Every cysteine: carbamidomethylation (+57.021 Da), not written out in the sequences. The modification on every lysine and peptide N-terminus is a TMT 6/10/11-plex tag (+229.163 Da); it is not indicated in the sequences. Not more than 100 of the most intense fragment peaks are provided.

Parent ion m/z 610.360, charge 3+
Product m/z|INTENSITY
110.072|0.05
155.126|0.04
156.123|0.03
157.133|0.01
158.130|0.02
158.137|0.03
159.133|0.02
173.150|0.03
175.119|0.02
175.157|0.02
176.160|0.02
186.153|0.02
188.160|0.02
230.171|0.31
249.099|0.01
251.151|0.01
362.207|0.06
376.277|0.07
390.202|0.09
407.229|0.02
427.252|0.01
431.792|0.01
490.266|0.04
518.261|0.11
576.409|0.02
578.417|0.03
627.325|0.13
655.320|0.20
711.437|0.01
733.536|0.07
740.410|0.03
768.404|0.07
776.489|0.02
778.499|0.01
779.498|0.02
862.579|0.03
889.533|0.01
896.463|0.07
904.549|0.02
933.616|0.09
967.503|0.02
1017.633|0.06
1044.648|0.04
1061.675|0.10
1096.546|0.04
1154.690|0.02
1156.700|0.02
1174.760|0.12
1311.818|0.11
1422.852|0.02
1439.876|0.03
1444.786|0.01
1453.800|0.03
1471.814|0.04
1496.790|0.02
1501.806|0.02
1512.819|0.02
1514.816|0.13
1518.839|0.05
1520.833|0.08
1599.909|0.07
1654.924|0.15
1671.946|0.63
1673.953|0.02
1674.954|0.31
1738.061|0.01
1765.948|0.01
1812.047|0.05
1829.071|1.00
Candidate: CQHLQAEKK, firm, 99%
Chemical formula: C71[13C]12H140N19[15N]3O21S | Intensity explained: 57% | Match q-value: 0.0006 | Organism: Homo sapiens | Neutral mass: 1828.058 Da
Annotation: 110.07: H immonium | 230.17: whole tag | 362.21: a1 | 376.28: y1 | 390.20: b1 | 431.79: y3²⁺ | 490.27: a2 | 518.26: b2 | 627.33: a3 | 655.32: b3 | 711.44: y8-H2O²⁺ | 733.54: y2 | 740.41: a4 | 768.40: b4 | 862.58: y3 | 896.46: b5 | 933.62: y4 | 967.50: b6 | 1044.65: y5-NH3 | 1061.68: y5 | 1096.55: b7 | 1174.76: y6 | 1311.82: y7 | 1422.85: y8-NH3 | 1439.88: y8 | 1453.80: b8 | 1829.07: precursor

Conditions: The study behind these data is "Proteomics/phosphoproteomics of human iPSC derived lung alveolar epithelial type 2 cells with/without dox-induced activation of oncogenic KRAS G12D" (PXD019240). Material from Homo sapiens was analysed. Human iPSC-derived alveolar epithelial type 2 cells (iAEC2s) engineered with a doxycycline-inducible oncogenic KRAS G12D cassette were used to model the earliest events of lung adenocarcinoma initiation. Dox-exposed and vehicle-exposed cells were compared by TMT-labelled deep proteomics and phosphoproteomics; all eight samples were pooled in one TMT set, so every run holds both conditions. Proteins were digested with trypsin. Spectra from Q Exactive HF-X. Peaks come from MaxQuant's processed lists, in which most multiply charged fragments are given as 1+.